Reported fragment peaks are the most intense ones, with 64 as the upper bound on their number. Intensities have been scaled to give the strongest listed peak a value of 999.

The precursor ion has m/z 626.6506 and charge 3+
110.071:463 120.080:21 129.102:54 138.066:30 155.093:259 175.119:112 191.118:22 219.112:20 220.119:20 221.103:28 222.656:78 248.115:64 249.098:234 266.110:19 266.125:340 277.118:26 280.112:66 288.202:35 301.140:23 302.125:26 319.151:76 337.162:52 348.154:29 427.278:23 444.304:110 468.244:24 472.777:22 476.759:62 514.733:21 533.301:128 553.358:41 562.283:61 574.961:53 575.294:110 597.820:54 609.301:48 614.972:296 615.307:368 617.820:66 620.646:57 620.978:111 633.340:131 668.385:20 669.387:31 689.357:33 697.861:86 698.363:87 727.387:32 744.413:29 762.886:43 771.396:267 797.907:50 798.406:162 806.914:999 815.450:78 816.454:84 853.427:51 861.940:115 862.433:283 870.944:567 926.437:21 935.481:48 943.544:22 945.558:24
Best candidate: HQAFEAELHANADRIR
Probability: 0.99
Modified residues: none; Molecular formula: C80H124N28O25; Theoretical neutral mass: 1876.9292 Da; Precursor mass error: +0.4 ppm; Share of listed intensity explained: 73%; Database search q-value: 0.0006; Source protein: Spectrin alpha chain, non-erythrocytic 1 (SPTAN1, Q13813); Position in protein: 1592-1607; Protein's organism: Homo sapiens; Observed mass: 1876.930 Da
Assigned peaks:
110.071 463 imm. H
120.080 21 imm. F
129.102 54 ?
138.066 30 ?
155.093 259 ?
175.119 112 y1
191.118 22 AF-CO internal
219.112 20 AF internal
220.119 20 ?
221.103 28 ?
222.656 78 y3^2
248.115 64 b2-H2O
249.098 234 b2-NH3
266.110 19 ?
266.125 340 b2
277.118 26 FE internal
280.112 66 ?
288.202 35 y2
301.140 23 ?
302.125 26 ?
319.151 76 b3-H2O
337.162 52 b3
348.154 29 AFE internal
427.278 23 y3-NH3
444.304 110 y3
468.244 24 y8-NH3^2
472.777 22 ?
476.759 62 y8^2
514.733 21 ?
533.301 128 y9^2
553.358 41 ?
562.283 61 ?
574.961 53 ?
575.294 110 ?
597.820 54 y10^2
609.301 48 ?
614.972 296 ?
615.307 368 ?
617.820 66 ?
620.646 57 prec-H2O^3
620.978 111 prec-NH3^3
633.340 131 y11^2
668.385 20 ?
669.387 31 ?
689.357 33 ?
697.861 86 y12^2
698.363 87 y12^2 13C
727.387 32 y6-NH3
744.413 29 y6
762.886 43 y13-NH3^2
771.396 267 y13^2
797.907 50 y14-H2O^2
798.406 162 y14-NH3^2
806.914 999 y14^2
815.450 78 y7
816.454 84 ?
853.427 51 ?
861.940 115 y15-H2O^2
862.433 283 y15-NH3^2
870.944 567 y15^2
926.437 21 b8
935.481 48 y8-NH3
943.544 22 ?
945.558 24 ?

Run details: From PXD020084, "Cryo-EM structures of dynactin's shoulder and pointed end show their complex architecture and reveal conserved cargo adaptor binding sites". Species: Homo sapiens. Sample details: run type: fraction series; material: purified dynactin complex from brain; treatment: BS3 crosslinking; dose: 1.5 mM BS3; time: 2 hours crosslinking at 4 °C; extract: strong cation exchange crosslink enrichment; fraction: SCX fractions 24-27. The digest was prepared with trypsin. Instrument of acquisition: Orbitrap Fusion Lumos.